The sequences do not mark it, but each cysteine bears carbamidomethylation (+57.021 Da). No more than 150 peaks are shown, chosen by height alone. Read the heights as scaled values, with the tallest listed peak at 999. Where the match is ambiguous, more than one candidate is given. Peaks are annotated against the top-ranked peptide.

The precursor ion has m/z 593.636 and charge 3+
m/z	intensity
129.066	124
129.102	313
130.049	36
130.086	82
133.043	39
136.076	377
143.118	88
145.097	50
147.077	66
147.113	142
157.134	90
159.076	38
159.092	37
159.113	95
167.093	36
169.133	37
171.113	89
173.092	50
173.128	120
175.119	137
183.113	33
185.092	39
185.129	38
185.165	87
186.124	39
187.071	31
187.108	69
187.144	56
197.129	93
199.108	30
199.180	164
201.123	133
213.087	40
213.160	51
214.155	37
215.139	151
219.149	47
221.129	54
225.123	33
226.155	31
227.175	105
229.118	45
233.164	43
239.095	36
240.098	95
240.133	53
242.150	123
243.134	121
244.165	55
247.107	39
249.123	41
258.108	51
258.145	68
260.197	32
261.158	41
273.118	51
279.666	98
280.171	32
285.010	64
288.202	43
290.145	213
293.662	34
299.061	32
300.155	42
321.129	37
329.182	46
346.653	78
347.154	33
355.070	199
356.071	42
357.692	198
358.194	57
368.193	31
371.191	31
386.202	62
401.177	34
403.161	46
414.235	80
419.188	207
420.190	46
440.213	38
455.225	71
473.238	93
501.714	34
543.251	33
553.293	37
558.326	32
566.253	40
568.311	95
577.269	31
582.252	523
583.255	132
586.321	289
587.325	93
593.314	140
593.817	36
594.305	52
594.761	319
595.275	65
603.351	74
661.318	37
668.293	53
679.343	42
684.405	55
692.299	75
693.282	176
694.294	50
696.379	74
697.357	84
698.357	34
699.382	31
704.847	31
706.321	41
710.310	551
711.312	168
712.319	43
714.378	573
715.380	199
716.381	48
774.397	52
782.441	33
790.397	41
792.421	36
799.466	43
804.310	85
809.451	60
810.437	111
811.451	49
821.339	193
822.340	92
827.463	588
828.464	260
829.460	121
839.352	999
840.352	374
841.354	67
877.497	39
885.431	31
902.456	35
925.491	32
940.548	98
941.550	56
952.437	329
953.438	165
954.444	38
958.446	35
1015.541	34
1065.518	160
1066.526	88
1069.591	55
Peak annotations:
839.352 y6
827.463 b7
714.378 b6
710.310 y5
582.252 y4
136.076 imm Y
840.352 y6 13C
952.437 y7
586.321 b5
828.464 b7 13C
290.145 y2
419.188 y3
715.380 b6 13C
357.692 b6 2+
821.339 y6-H2O
693.282 y5-NH3
711.312 y5 13C
953.438 y7 13C
199.180 internal-LL-CO
1065.518 y8
215.139 internal-LE-CO
201.123 internal-SI
583.255 y4 13C
242.150 internal-IQ
829.460 b7 13C2
243.134 internal-LE
173.128 internal-SI-CO
810.437 b7-NH3
227.175 internal-LL
940.548 b8
568.311 b5-H2O
240.098 internal-EQ-H2O
473.238 b4
587.325 b5 13C
822.340 y6-H2O 13C
1066.526 y8 13C
697.357 y11 2+
414.235 b7 2+
346.653 y5-H2O 2+
692.299 y5-H2O
455.225 b4-H2O
258.145 b2
841.354 y6 13C2
386.202 b3
809.451 b7-H2O
358.194 b6 2+ 13C
941.550 b8 13C
1069.591 b9
240.133 b2-H2O
273.118 y2-NH3
258.108 internal-EQ
716.381 b6 13C2
420.190 y3 13C
329.182 internal-QSI
799.466 a7
712.319 y5 13C2
185.092 b3-NH3 2+
954.444 y7 13C2
214.155 internal-IQ-CO
401.177 y3-H2O
293.662 b5 2+
225.123 internal-LE-H2O
347.154 y5-H2O 2+ 13C
183.113 internal-SI-H2O
558.326 a5
577.269 internal-QYER
371.191 internal-LEQ
368.193 b3-H2O
ID: KEQSIQLLEQYERD
Probability: 99%
Modifications: none | Chemical formula: C76H123N21O28 | Monoisotopic mass: 1777.8846 Da | Matched intensity: 67% | Bond coverage: 11 of 13 | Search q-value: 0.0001 | From protein: Ankyrin repeat protein 1 (GL50803_0015410, A0A644F070) | Neutral mass: 1777.886 Da | Residues whose order the peaks leave open: K1-E2, R13-D14

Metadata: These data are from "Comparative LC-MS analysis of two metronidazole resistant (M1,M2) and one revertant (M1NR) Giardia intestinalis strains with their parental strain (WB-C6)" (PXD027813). The sample was obtained from Giardia lamblia ATCC 50803. Conditions of this sample: material: trophozoite cells; medium: TYI-S-33; strain: WB-C6; genotype: parental, metronidazole sensitive. Cleaved with trypsin. Fragmentation by HCD; spectra measured on Q Exactive Plus.